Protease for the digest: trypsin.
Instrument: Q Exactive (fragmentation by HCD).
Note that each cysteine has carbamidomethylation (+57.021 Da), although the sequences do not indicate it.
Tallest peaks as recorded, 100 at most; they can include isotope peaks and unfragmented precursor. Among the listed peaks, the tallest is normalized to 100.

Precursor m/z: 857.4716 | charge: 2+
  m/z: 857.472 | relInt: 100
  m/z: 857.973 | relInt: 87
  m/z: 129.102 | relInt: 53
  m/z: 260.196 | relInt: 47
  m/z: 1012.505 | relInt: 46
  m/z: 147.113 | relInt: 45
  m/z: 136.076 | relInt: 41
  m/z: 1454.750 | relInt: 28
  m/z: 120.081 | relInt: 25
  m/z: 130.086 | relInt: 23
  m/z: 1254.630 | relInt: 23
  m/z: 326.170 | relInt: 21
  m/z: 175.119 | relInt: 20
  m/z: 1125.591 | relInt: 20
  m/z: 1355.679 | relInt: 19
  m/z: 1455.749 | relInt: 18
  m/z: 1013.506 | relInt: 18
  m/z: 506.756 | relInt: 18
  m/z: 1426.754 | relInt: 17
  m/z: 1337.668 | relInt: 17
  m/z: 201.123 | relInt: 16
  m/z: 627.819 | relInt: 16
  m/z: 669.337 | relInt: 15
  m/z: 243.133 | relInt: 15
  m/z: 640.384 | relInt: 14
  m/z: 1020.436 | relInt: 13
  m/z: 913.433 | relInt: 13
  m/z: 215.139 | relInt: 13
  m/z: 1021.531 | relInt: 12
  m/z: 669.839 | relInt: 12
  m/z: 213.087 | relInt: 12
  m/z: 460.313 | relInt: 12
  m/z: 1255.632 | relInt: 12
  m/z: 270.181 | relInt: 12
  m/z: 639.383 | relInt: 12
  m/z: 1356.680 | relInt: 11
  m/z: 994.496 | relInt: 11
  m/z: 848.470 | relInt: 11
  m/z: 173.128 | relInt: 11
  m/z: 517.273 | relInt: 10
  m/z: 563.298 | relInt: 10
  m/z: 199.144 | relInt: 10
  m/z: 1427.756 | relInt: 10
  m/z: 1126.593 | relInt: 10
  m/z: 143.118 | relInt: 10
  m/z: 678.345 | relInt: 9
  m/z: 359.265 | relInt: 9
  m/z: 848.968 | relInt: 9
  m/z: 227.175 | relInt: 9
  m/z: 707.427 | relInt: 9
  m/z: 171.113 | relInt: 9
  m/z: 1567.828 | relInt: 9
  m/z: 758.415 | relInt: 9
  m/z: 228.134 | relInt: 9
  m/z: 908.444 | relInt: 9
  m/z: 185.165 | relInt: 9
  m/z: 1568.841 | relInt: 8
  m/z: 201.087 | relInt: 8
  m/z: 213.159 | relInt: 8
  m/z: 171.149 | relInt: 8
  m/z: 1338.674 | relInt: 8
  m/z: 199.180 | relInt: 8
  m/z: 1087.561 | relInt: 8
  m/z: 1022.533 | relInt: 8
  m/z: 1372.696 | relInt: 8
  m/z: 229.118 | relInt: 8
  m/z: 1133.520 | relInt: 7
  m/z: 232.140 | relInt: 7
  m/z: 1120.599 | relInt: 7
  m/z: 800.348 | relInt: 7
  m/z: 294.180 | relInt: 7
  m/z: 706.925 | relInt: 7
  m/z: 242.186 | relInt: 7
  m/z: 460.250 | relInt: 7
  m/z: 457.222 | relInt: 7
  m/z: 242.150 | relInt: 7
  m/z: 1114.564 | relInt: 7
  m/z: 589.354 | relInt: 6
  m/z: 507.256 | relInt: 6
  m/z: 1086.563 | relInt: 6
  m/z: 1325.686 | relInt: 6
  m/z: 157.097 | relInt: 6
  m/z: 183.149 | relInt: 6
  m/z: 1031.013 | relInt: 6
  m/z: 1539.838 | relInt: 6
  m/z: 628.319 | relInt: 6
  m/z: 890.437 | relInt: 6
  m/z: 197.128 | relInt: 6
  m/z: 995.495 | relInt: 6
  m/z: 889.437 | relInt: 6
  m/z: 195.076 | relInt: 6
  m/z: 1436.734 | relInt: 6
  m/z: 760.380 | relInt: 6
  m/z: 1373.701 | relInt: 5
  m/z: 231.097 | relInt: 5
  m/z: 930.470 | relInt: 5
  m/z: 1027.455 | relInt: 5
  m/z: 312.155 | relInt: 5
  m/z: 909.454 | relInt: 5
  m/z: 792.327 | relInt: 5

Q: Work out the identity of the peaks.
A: y1 147.11 | y2 260.20 | y3 359.27 | y4 460.31 | y5 589.35 | y12 2+ 706.93 | b7 800.35 | b8 913.43 | b8 2+ 457.22 | b9 1012.51 | b9 2+ 506.76 | b10 1125.59 | b10 2+ 563.30 | b11 1254.63 | b11 2+ 627.82 | b12 1355.68 | b12 2+ 678.35 | b13 1454.75 | b14 1567.83 | y1-H2O 129.10 | y1-NH3 130.09 | y2-H2O 242.19 | b9-H2O 994.50 | b12-H2O 1337.67 | b12-H2O 2+ 669.34 | b13-H2O 1436.73 | a13 1426.75 | a14 1539.84 | p-H2O 2+ 848.47 | p 2+ 857.47 | b9 2+ M+1 507.26 | b11 2+ M+1 628.32 | b12-H2O 2+ M+1 669.84 | y12 2+ M+1 707.43 | p-H2O 2+ M+1 848.97 | p 2+ M+1 857.97 | b9-H2O M+1 995.50 | b9 M+1 1013.51 | b10 M+1 1126.59 | b11 M+1 1255.63 | b12-H2O M+1 1338.67 | b12 M+1 1356.68 | a13 M+1 1427.76 | b13 M+1 1455.75 | b14 M+1 1568.84

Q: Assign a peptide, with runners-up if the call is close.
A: EGDNIRDIVIETVLK
Reliability: 0.99

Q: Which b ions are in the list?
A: b7, b8, b9, b10, b11, b12, b13 and b14.

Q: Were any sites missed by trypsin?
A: The enzyme failed to cut after R6, giving a count of 1.